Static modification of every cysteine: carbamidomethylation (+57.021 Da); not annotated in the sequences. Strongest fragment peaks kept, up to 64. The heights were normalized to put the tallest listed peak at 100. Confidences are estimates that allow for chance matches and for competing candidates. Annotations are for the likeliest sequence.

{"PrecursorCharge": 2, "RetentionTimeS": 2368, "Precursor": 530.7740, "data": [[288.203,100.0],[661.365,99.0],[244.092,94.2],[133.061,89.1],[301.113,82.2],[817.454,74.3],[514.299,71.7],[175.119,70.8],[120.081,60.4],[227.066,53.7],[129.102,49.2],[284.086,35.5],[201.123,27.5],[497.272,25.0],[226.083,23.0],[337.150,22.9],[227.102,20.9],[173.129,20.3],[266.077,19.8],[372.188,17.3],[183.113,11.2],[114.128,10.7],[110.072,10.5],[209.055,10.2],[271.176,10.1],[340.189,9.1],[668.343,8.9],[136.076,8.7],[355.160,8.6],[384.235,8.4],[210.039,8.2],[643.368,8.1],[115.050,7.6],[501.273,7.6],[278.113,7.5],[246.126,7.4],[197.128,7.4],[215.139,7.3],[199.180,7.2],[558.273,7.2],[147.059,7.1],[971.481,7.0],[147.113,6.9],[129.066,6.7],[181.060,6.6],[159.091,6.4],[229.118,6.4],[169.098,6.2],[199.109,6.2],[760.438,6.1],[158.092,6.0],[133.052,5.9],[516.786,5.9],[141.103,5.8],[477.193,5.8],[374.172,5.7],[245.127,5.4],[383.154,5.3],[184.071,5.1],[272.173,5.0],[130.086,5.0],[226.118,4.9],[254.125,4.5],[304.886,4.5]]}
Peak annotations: y1 +R at 175.119 | y2 +I at 288.203 | y4 +PE at 514.299 | y5 +F at 661.365 | y6 +V at 760.438 | y7 +G at 817.454 | b2 +DQ at 244.092 | b3 +G at 301.113 | y1-NH3 at 158.092 | y2-NH3 at 271.176 | y4-NH3 at 497.272 | b2-H2O at 226.083 | b2-NH3 at 227.066 | b3-NH3 at 284.086 | b4-NH3 at 383.154 | int PE-CO at 199.109 | int PE at 227.102 | int FP at 245.127 | int PEI at 340.189 | int FPE at 374.172 | immonium F at 120.081
Call: DQGVFPEIR
How sure: confident, 99%
Not ruled out: none in contention
Mods: none
Explained intensity: 63%
Bonds covered: 6 of 8
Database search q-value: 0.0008
Observed mass: 1059.533 Da
Order not shown by the fragments: D1-Q2, P6-E7

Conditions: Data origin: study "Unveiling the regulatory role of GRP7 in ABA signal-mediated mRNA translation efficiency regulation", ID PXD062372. This one is from Arabidopsis thaliana. Sample details: material: seedlings, 3 days old; strain: Col-0; genotype: pACTIN2::FLAG-eL18y transgenic; extract: anti-FLAG immunoprecipitate; method: in-gel digest, nanoLC-MS/MS Q Exactive. Proteolytic enzyme: trypsin. Fragmentation was carried out by HCD.